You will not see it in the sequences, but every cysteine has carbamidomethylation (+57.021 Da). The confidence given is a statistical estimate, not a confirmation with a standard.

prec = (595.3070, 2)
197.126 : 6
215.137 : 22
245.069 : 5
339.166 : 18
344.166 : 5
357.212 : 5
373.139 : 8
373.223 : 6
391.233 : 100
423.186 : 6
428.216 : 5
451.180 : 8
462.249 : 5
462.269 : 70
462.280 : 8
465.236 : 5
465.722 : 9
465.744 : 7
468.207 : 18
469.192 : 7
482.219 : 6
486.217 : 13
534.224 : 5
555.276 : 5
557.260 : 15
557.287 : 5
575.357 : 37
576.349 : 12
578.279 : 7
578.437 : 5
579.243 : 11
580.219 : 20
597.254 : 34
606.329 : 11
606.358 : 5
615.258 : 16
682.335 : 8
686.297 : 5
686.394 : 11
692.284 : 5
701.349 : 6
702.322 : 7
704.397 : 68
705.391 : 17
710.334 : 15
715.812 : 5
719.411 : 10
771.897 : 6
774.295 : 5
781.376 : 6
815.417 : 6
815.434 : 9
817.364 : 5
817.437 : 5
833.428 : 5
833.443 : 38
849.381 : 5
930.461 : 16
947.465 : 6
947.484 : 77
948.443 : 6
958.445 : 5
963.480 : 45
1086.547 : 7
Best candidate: ELNEEIAPFK (99%)
Modifications: none; Elemental formula: C54H84N12O18; Mass error: -2.7 ppm; Bonds covered: 6 of 9; Protein: Ribophorin 1 superfamily protein (NEF87_004444, A0ABY6HXA6); Protein positions: 528-537; Protein's organism: Candidatus Lokiarchaeum; Neutral mass: 1188.599 Da; Residues whose order the peaks leave open: E1-L2, P8-K10
Ion assignments: 215.137 a2, 339.166 b3-H2O, 373.223 y3-H2O, 391.233 y3, 462.269 y4, 465.236 y8-H2O(2+), 468.207 b4-H2O, 469.192 b4-NH3, 486.217 b4, 575.357 y5, 597.254 b5-H2O, 615.258 b5, 686.394 y6-H2O, 704.397 y6, 710.334 b6-H2O, 781.376 b7-H2O, 815.434 y7-H2O, 833.443 y7, 930.461 y8-NH3, 947.484 y8

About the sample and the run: organism=Candidatus Lokiarchaeum ossiferum. Sample conditions: material: formaldehyde-crosslinked cell lysate; treatment: anti-Lokiactin antibody pull-down; extract: immunoprecipitation, on-bead digest. Protease: trypsin. Measured on timsTOF HT.